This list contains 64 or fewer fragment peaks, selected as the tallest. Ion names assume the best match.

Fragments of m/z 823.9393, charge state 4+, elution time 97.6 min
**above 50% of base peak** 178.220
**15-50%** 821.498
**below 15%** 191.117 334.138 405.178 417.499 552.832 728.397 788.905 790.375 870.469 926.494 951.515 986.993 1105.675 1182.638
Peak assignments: 821.50 -> y7; 552.83 -> y10^2+ +PSV; 788.91 -> y15^2+; 334.14 -> b3 +FAD; 405.18 -> b4 +A; 951.52 -> b17^2+; 191.12 -> a2
Sequence: FADALGLELAQVK[GG]VFNAGDDPSVPLHVLSR
Estimated confidence: 0.60
Observed mass: 3291.728 Da

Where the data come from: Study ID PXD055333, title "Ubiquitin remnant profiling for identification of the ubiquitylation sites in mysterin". The sample was obtained from Homo sapiens. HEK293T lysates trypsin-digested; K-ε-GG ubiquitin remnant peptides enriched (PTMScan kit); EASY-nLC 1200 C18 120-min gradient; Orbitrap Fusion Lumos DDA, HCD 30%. Recorded for this sample: strain: HEK293T; material: cells; genotype: mysterin RZ finger mutant (H4509A) overexpression; extract: K-ε-GG ubiquitin remnant peptide enrichment. Proteolysis was carried out with trypsin. Acquired on Orbitrap Fusion Lumos with HCD.